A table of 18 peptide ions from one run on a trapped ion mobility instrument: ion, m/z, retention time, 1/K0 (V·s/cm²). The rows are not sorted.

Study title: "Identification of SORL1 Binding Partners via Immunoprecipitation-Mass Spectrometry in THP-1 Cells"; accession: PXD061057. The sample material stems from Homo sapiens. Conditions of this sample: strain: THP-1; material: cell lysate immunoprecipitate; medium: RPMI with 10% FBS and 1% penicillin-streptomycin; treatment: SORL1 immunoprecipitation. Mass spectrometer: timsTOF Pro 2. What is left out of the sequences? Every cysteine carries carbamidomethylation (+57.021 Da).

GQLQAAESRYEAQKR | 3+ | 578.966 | 9.8 min | 0.848
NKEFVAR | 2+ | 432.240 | 5.9 min | 0.780
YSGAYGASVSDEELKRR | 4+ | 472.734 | 12.5 min | 0.774
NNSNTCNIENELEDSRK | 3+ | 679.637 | 15.8 min | 0.876
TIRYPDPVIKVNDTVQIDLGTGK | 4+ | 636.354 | 29.5 min | 0.912
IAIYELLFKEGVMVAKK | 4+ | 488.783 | 37.1 min | 0.778
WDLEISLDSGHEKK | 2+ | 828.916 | 24.2 min | 1.123
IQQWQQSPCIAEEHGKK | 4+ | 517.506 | 12.7 min | 0.767
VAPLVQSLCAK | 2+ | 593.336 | 21.0 min | 0.912
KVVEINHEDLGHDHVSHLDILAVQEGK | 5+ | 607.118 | 21.5 min | 0.927
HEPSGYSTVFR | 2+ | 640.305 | 13.5 min | 0.938
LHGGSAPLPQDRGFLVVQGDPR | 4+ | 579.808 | 22.2 min | 0.818
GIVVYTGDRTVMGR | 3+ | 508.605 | 18.6 min | 0.793
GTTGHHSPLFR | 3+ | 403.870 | 7.7 min | 0.726
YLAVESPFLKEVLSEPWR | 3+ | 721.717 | 41.4 min | 0.884
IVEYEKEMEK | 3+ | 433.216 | 10.7 min | 0.773
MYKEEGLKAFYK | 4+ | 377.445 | 16.2 min | 0.748
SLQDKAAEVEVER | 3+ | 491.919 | 13.1 min | 0.770